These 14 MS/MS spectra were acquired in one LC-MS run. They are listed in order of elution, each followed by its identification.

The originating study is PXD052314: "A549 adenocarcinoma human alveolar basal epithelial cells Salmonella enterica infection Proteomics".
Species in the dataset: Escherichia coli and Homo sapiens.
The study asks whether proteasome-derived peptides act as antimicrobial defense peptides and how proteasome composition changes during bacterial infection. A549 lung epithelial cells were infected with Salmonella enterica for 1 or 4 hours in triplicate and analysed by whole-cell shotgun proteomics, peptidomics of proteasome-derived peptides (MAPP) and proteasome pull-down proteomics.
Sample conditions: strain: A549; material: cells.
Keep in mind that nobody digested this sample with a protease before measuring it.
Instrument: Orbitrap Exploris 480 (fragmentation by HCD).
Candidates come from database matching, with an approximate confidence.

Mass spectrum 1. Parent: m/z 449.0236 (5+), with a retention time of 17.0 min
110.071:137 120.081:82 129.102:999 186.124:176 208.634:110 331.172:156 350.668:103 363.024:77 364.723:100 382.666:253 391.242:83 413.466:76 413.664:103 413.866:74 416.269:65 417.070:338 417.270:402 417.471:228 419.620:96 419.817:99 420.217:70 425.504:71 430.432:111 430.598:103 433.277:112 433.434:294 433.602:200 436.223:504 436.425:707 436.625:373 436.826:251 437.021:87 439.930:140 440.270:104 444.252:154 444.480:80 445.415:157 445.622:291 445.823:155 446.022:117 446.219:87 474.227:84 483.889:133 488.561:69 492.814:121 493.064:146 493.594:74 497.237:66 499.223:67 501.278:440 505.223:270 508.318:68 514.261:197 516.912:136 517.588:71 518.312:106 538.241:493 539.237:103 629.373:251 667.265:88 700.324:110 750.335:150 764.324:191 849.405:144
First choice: SRSLGKVGTRCCTKPESERM(ox) - 90%
PTMs: oxidation on M20
Precursor error: -0.3 ppm
Share of listed intensity explained: 46%
Peak assignments: 667.265 is y5 | 764.324 is y6 | 382.666 is y6++ | 497.237 is y8++ | 505.223 is y13+++ | 538.241 is y14+++ | 331.172 is b3 | 444.252 is b4 | 501.278 is b5 | 629.373 is b6 | 364.723 is b7++ | 474.227 is y4-CH4SO | 700.324 is y6-CH4SO | 350.668 is y6-CH4SO++ | 436.223 is precursor-CH4SO^5 | 445.622 is precursor-NH3^5 | 436.425 is precursor-CH4SO^5 isotope | 436.625 is precursor-CH4SO^5 2nd isotope | 436.826 is precursor-CH4SO^5 3rd isotope | 445.823 is precursor-NH3^5 isotope | 446.022 is precursor-NH3^5 2nd isotope | 446.219 is precursor-NH3^5 3rd isotope

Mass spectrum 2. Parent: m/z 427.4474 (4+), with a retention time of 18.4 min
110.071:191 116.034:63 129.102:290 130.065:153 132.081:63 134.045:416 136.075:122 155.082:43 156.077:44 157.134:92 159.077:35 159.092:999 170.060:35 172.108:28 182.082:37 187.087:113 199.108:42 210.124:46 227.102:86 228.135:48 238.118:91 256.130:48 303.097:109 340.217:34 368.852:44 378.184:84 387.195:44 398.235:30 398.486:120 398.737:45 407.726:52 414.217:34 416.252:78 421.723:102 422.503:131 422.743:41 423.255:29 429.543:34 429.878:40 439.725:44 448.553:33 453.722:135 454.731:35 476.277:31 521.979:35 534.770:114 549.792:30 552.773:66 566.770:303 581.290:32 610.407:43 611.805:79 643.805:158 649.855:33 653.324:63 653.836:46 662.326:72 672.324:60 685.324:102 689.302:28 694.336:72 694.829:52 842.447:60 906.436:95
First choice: HRM(ox)EKAHPEPGTWD - 90%
PTMs: oxidation on M3
Precursor error: -1.5 ppm
Share of listed intensity explained: 51%
Peak assignments: 134.045 is y1 | 906.436 is b7 | 453.722 is b7++ | 566.770 is b9++ | 378.184 is b9+++ | 643.805 is b11++ | 429.543 is b11+++ | 694.336 is b12++ | 116.034 is y1-H2O | 685.324 is b12-H2O++ | 155.082 is internal-PG | 159.077 is internal-GT | 199.108 is internal-PE-CO | 227.102 is internal-PE | 238.118 is internal-PGT-H2O | 256.130 is internal-PGT | 110.071 is imm(H) | 159.092 is imm(W) | 429.878 is b11+++ isotope

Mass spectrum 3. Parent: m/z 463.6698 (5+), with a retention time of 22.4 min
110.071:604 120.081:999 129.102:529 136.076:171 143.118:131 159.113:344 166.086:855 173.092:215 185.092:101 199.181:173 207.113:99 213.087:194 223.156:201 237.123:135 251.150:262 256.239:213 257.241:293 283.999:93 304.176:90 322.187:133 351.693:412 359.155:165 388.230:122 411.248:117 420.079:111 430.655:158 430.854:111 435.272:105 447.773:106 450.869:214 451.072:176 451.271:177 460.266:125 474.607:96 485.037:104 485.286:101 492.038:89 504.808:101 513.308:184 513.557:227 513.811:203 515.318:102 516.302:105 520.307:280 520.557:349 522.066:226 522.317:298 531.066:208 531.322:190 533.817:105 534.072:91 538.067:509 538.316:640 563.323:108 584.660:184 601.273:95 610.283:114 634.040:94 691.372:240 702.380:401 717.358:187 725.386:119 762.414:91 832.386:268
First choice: HLALKHRQGKNHKM(ox)RIIAF - 90%
PTMs: oxidation on M14
Precursor error: +0.4 ppm
Share of listed intensity explained: 31%
Peak assignments: 166.086 is y1 | 237.123 is y2 | 516.302 is y8++ | 584.660 is y14+++ | 251.150 is b2 | 322.187 is b3 | 435.272 is b4 | 304.176 is b3-H2O | 223.156 is a2 | 450.869 is precursor-CH4SO^5 | 460.266 is precursor-NH3^5 | 110.071 is imm(H) | 120.081 is imm(F) | 451.072 is precursor-CH4SO^5 isotope | 451.271 is precursor-CH4SO^5 2nd isotope

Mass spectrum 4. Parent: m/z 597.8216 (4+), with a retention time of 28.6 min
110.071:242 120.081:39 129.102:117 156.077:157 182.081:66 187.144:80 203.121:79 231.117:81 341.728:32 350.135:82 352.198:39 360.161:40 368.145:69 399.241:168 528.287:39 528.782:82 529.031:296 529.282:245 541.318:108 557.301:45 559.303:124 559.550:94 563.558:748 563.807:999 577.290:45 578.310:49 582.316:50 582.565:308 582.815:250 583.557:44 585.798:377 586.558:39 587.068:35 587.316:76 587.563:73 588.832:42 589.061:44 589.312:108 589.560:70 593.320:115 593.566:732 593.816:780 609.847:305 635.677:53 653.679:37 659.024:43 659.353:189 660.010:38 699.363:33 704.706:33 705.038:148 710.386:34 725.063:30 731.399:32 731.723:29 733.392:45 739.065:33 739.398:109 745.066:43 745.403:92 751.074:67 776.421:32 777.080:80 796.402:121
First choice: RIRQKDEEDKARFRGIFSH - 90%
PTMs: none
Precursor error: +0.1 ppm
Share of listed intensity explained: 37%
Peak assignments: 156.077 is y1 | 609.847 is y10++ | 796.402 is y13++ | 341.728 is b5++ | 399.241 is b6++ | 528.287 is b8++ | 585.798 is b9++ | 745.066 is b18+++ | 699.363 is y6-NH3 | 577.290 is b9-NH3++ | 593.320 is precursor-H2O++++ | 593.566 is precursor-NH3++++ | 110.071 is imm(H) | 120.081 is imm(F) | 593.816 is precursor-NH3++++ isotope | 745.403 is b18+++ isotope

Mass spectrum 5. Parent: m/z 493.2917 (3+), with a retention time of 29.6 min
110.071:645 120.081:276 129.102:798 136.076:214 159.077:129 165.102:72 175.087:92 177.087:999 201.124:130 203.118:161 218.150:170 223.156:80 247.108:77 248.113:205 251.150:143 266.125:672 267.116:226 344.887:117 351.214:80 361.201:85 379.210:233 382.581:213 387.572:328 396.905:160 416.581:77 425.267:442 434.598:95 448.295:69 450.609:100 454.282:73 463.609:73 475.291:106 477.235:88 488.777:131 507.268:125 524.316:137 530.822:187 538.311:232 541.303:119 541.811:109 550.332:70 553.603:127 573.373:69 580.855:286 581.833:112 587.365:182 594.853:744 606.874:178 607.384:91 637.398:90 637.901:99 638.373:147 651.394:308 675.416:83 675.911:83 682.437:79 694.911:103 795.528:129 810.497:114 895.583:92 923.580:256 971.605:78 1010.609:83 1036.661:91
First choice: GAHLQGGAKRVIISA - 99%
PTMs: none
Precursor error: +0.5 ppm
Share of listed intensity explained: 45%
Peak assignments: 177.087 is y2 | 971.605 is y10 | 550.332 is y11++ | 606.874 is y12++ | 450.609 is y13+++ | 266.125 is b3 | 379.210 is b4 | 507.268 is b5 | 488.777 is b10++ | 538.311 is b11++ | 594.853 is b12++ | 651.394 is b13++ | 694.911 is b14++ | 159.077 is y2-H2O | 248.113 is b3-H2O | 361.201 is b4-H2O | 351.214 is a4 | 201.124 is internal-IS | 223.156 is internal-HL-CO | 251.150 is internal-HL | 110.071 is imm(H)

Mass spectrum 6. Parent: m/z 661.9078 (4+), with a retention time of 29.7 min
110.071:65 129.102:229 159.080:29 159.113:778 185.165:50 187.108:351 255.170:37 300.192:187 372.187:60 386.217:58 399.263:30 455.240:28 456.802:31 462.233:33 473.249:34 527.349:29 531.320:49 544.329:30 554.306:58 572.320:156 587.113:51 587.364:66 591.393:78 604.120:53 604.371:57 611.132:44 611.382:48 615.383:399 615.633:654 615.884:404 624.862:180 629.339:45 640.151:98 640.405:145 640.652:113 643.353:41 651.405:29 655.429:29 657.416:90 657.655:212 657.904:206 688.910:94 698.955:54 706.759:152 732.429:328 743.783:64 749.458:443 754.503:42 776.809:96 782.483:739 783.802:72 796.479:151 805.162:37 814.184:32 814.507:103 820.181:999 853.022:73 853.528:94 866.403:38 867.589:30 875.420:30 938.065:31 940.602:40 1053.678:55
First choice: SVIVKSRGIIKSKGYILQAKRRGS - 90%
PTMs: none
Precursor error: -0.1 ppm
Share of listed intensity explained: 80%
Peak assignments: 624.862 is y11++ | 688.910 is y12++ | 732.429 is y13++ | 796.479 is y14++ | 531.320 is y14+++ | 853.022 is y15++ | 938.065 is y17++ | 706.759 is y19+++ | 749.458 is y20+++ | 782.483 is y21+++ | 587.113 is y21++++ | 820.181 is y22+++ | 615.383 is y22++++ | 640.151 is y23++++ | 187.108 is b2 | 300.192 is b3 | 399.263 is b4 | 527.349 is b5 | 940.602 is b9 | 1053.678 is b10 | 591.393 is b11++ | 698.955 is b13++ | 159.113 is a2 | 657.416 is precursor-H2O++++ | 657.655 is precursor-NH3++++ | 587.364 is y21++++ isotope | 615.633 is y22++++ isotope | 615.884 is y22++++ 2nd isotope | 640.405 is y23++++ isotope | 640.652 is y23++++ 2nd isotope | 657.904 is precursor-NH3++++ isotope | 853.528 is y15++ isotope

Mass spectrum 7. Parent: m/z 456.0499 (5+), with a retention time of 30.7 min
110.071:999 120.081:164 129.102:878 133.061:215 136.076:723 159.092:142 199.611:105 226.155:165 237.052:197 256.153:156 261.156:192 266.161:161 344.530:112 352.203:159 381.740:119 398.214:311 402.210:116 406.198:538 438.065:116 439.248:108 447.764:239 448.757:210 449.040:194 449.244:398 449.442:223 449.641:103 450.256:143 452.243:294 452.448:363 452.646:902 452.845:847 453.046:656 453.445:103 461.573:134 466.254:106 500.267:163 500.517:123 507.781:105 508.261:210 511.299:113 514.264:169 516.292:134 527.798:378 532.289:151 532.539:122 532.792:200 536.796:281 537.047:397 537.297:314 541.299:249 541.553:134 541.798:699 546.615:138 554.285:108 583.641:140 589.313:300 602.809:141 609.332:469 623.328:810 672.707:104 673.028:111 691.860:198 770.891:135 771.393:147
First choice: NARERIVGWYHTGPKLHKN - 99%
PTMs: none
Precursor error: +2.0 ppm
Share of listed intensity explained: 57%
Peak assignments: 133.061 is y1 | 261.156 is y2 | 398.214 is y3 | 199.611 is y3++ | 511.299 is y4 | 256.153 is y4++ | 447.764 is y8++ | 516.292 is y9++ | 344.530 is y9+++ | 448.757 is b8++ | 541.798 is b9++ | 623.328 is b10++ | 691.860 is b11++ | 461.573 is b11+++ | 770.891 is b13++ | 514.264 is b13+++ | 546.615 is b14+++ | 589.313 is b15+++ | 439.248 is y8-NH3++ | 507.781 is y9-NH3++ | 532.792 is b9-H2O++ | 452.448 is precursor-H2O^5 | 452.646 is precursor-NH3^5 | 226.155 is internal-PK | 266.161 is internal-HK | 110.071 is imm(H) | 136.076 is imm(Y) | 159.092 is imm(W) | 452.845 is precursor-NH3^5 isotope | 453.046 is precursor-NH3^5 2nd isotope | 771.393 is b13++ isotope

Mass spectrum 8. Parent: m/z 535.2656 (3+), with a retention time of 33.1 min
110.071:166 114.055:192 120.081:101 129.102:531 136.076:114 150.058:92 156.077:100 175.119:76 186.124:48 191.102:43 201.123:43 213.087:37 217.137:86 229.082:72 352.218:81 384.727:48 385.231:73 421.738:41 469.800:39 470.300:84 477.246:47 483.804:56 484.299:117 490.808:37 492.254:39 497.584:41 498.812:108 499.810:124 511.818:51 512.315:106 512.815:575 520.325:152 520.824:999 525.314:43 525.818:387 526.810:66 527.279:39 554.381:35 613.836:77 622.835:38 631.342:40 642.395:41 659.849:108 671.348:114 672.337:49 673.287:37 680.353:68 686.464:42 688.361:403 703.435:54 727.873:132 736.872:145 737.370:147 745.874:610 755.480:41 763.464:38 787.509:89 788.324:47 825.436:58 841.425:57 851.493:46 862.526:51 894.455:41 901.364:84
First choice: (ac)-ADGGSERADGRIVKM - 90%
PTMs: acetylation on the N-terminus
Precursor error: -2.1 ppm
Share of listed intensity explained: 28%
Peak assignments: 150.058 is y1 | 703.435 is y6 | 352.218 is y6++ | 631.342 is y11++ | 659.849 is y12++ | 688.361 is y13++ | 745.874 is y14++ | 497.584 is y14+++ | 114.055 is b1 | 229.082 is b2 | 901.364 is b9 | 727.873 is b14++ | 736.872 is y14-H2O++ | 737.370 is y14-H2O++ isotope

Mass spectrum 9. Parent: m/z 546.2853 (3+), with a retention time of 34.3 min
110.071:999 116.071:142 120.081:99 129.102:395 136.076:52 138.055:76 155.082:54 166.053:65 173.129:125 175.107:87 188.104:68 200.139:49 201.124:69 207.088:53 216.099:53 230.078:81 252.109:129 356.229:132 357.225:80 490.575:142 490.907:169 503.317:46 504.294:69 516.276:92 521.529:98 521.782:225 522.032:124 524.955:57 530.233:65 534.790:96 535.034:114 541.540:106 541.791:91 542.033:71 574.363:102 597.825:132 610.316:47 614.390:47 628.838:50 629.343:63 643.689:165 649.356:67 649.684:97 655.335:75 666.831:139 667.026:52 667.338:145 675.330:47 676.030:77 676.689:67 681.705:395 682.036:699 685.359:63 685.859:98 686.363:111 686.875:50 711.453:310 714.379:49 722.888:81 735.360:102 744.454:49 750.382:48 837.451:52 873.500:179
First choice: AM(ox)EKCKDAGLAKSIGV - 90%
PTMs: oxidation on M2
Precursor error: +1.0 ppm
Share of listed intensity explained: 4%
Peak assignments: 175.107 is y2 | 503.317 is y5 | 744.454 is y8 | 675.330 is b13++ | 155.082 is b2-CH4SO | 524.955 is precursor-CH4SO+++

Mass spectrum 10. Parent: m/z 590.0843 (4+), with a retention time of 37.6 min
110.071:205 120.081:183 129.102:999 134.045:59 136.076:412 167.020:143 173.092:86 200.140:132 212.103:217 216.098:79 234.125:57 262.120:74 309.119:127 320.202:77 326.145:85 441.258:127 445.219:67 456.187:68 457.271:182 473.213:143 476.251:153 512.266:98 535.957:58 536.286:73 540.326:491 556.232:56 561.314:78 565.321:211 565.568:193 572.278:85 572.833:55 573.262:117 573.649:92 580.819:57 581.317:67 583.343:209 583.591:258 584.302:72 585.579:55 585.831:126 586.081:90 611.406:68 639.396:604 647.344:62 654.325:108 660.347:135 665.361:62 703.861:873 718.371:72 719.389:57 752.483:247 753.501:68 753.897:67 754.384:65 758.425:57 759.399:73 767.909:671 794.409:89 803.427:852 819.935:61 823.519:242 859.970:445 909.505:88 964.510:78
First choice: QRGVVVLAKSYNEQRIRQNV - 90%
PTMs: none
Precursor error: -0.3 ppm
Share of listed intensity explained: 54%
Peak assignments: 457.271 is y7++ | 660.347 is y10++ | 703.861 is y11++ | 767.909 is y12++ | 803.427 is y13++ | 535.957 is y13+++ | 859.970 is y14++ | 573.649 is y14+++ | 909.505 is y15++ | 441.258 is b4 | 540.326 is b5 | 639.396 is b6 | 320.202 is b6++ | 752.483 is b7 | 823.519 is b8 | 759.399 is y12-NH3++ | 585.579 is precursor-H2O++++ | 585.831 is precursor-NH3++++ | 200.140 is internal-AK | 136.076 is imm(Y) | 536.286 is y13+++ isotope | 586.081 is precursor-NH3++++ isotope

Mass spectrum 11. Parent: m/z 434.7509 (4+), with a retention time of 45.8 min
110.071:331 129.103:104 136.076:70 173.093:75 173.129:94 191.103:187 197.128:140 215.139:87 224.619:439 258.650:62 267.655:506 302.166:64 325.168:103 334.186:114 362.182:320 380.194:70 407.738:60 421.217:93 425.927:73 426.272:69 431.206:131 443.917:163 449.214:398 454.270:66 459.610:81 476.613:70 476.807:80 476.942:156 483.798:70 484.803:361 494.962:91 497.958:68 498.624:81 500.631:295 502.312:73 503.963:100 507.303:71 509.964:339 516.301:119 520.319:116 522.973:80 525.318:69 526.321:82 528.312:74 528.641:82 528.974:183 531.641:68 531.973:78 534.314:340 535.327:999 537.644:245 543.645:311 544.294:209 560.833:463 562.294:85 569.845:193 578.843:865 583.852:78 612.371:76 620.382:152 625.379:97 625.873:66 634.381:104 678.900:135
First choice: ELHSLSTGRLPRVVTA - 90%
PTMs: none
Precursor error: +0.2 ppm
Share of listed intensity explained: 38%
Peak assignments: 191.103 is y2 | 484.803 is y9++ | 535.327 is y10++ | 578.843 is y11++ | 678.900 is y13++ | 498.624 is y14+++ | 380.194 is b3 | 173.093 is y2-H2O | 528.312 is y5-NH3 | 526.321 is y10-H2O++ | 362.182 is b3-H2O | 449.214 is b4-H2O | 562.294 is b5-H2O | 325.168 is b6-H2O++ | 215.139 is a2 | 110.071 is imm(H)

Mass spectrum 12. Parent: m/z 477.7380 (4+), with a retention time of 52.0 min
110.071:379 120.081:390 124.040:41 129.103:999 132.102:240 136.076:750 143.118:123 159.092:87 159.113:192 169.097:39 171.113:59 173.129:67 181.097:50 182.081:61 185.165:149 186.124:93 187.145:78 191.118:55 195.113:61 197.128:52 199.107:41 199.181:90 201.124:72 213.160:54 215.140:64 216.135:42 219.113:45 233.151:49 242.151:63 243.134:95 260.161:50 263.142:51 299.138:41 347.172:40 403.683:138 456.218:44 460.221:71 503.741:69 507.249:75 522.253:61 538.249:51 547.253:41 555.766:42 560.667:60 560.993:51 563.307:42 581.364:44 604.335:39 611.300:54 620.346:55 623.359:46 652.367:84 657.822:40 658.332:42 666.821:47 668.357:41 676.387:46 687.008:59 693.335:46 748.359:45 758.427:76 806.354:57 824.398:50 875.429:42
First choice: HSRFYDLSSKYYQTI - 99%
PTMs: none
Precursor error: +0.8 ppm
Share of listed intensity explained: 38%
Peak assignments: 132.102 is y1 | 233.151 is y2 | 806.354 is b6 | 403.683 is b6++ | 460.221 is b7++ | 503.741 is b8++ | 547.253 is b9++ | 611.300 is b10++ | 215.140 is y2-H2O | 507.249 is y4-NH3 | 538.249 is b9-H2O++ | 110.071 is imm(H) | 120.081 is imm(F) | 136.076 is imm(Y)

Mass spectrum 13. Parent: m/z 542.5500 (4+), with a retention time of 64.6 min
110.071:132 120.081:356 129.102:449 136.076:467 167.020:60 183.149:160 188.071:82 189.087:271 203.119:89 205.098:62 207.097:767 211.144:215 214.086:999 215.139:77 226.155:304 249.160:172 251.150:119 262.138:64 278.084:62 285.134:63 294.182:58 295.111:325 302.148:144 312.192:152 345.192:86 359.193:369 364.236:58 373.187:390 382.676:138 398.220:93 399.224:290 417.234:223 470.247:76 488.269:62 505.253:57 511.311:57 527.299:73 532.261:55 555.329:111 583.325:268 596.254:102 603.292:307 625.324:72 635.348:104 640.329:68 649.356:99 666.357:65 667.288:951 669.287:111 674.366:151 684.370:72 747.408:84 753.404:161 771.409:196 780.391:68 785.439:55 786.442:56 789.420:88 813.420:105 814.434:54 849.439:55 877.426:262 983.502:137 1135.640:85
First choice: YLIHFPVSVKPGEEVIPKD - 90%
PTMs: none
Precursor error: -0.7 ppm
Share of listed intensity explained: 23%
Peak assignments: 262.138 is y2 | 359.193 is y3 | 983.502 is y9 | 649.356 is y12++ | 747.408 is y14++ | 527.299 is b4 | 674.366 is b5 | 771.409 is b6 | 753.404 is b6-H2O | 249.160 is a2 | 364.236 is internal-LIH | 398.220 is internal-IHF | 110.071 is imm(H) | 120.081 is imm(F) | 136.076 is imm(Y)

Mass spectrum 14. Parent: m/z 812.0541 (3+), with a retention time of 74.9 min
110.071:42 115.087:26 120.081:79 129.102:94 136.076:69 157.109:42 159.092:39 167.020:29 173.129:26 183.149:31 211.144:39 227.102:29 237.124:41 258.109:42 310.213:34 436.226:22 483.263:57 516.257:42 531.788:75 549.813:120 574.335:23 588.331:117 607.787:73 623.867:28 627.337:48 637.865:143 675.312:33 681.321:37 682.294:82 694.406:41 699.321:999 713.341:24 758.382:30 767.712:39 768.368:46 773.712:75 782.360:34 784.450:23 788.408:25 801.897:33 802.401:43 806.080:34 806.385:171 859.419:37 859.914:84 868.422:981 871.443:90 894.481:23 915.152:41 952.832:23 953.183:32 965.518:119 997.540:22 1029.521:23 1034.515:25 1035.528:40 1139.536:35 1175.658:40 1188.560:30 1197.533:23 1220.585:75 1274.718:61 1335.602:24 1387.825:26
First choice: RGPSWDPFRDWYPHSRLFD - 90%
PTMs: none
Precursor error: +0.1 ppm
Share of listed intensity explained: 60%
Peak assignments: 871.443 is y7 | 436.226 is y7++ | 1034.515 is y8 | 1220.585 is y9 | 1335.602 is y10 | 868.422 is y13++ | 1139.536 is y18++ | 699.321 is b6 | 607.787 is b10++ | 782.360 is b12++ | 859.419 is y13-H2O++ | 859.914 is y13-NH3++ | 682.294 is b6-NH3 | 1197.533 is b10-NH3 | 806.385 is precursor-NH3+++ | 516.257 is internal-DPFR | 110.071 is imm(H) | 120.081 is imm(F) | 136.076 is imm(Y) | 159.092 is imm(W)